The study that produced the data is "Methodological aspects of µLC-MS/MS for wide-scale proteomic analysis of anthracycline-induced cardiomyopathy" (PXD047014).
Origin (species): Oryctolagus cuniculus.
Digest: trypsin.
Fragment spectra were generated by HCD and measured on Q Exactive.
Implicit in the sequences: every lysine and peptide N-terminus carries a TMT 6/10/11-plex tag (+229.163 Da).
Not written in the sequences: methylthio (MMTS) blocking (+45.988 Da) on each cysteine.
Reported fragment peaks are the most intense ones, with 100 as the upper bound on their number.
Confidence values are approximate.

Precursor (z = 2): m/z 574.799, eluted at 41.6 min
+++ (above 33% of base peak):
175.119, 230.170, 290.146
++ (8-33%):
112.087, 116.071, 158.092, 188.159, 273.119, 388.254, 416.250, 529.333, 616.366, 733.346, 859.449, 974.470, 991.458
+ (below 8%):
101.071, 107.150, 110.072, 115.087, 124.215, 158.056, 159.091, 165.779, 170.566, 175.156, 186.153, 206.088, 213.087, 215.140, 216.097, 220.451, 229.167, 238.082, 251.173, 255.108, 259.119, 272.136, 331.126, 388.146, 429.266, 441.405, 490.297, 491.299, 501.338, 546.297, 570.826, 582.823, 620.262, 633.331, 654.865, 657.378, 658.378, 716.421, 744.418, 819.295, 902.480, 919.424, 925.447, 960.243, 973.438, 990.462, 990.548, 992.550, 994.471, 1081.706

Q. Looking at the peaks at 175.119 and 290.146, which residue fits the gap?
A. The distance between the peaks is 115.027, which fits the residue mass of aspartate (D), 115.027.

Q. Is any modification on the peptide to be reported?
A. No.

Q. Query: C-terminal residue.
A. Arginine [R].

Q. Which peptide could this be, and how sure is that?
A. WLSQDDR
Est. probability: 0.98
Also possible: none

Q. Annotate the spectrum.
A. 175.119 y1, 290.146 y2, 620.262 y5, 733.346 y6, 416.250 b1, 529.333 b2, 616.366 b3, 744.418 b4, 859.449 b5, 974.470 b6, 158.092 y1-NH3, 272.136 y2-H2O, 273.119 y2-NH3, 388.146 y3-NH3, 388.254 a1, 501.338 a2, 216.097 SQ internal, 331.126 SQD internal, 101.071 imm(Q), 112.087 imm(R-NH3), 159.091 imm(W), 230.170 tag ion

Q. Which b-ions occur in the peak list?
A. b1, b2, b3, b4, b5 and b6.

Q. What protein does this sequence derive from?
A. NADH dehydrogenase [ubiquinone] 1 alpha subcomplex subunit 10, mitochondrial (NDUFA10, A0A5F9CSQ1), residues 321 to 327.

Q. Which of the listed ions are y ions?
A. y1, y2, y5 and y6.

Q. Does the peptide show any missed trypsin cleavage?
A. No.